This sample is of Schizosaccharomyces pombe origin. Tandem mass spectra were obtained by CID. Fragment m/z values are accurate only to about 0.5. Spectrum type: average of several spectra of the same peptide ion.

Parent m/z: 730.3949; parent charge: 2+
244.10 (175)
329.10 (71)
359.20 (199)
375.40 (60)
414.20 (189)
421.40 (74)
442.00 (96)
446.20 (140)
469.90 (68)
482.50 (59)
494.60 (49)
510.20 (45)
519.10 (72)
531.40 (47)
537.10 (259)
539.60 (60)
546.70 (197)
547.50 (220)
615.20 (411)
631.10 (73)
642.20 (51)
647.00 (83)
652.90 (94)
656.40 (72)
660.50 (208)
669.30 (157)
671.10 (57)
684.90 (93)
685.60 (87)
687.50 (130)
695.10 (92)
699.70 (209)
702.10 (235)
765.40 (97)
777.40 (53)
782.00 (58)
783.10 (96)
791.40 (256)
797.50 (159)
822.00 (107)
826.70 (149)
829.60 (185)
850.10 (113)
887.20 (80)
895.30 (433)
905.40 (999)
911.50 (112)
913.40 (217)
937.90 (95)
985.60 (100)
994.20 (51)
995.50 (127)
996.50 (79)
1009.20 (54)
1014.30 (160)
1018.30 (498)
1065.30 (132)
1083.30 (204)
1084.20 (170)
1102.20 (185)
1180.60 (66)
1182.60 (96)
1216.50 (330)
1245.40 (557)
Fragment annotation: 244.10 y2 +PK, 359.20 y3 +D, 446.20 y4 +S, 660.50 y6 +LT, 791.40 y7 +M, 905.40 y8 +N, 1018.30 y9 +L, 1245.40 y11 +NL, 329.10 b3 +TIN, 442.00 b4 +L, 669.30 b6 +LN, 913.40 b8 +ML, 1014.30 b9 +T, 1216.50 b11 +SD, 642.20 y6-H2O, 537.10 b5-H2O, 895.30 b8-H2O, 414.20 a4
Proposed peptides:
* TINLLNMLTSDPK (secure)
Calculated monoisotopic mass: 1458.7752 Da
Intensity explained: 49%
Cleavages seen: 10 of 12
Protein match: Putative alpha,alpha-trehalose-phosphate synthase [UDP-forming] 106 kDa subunit (SPAC2E11.16c, O14081)
Position in protein: 708-720
Protein's organism: Schizosaccharomyces pombe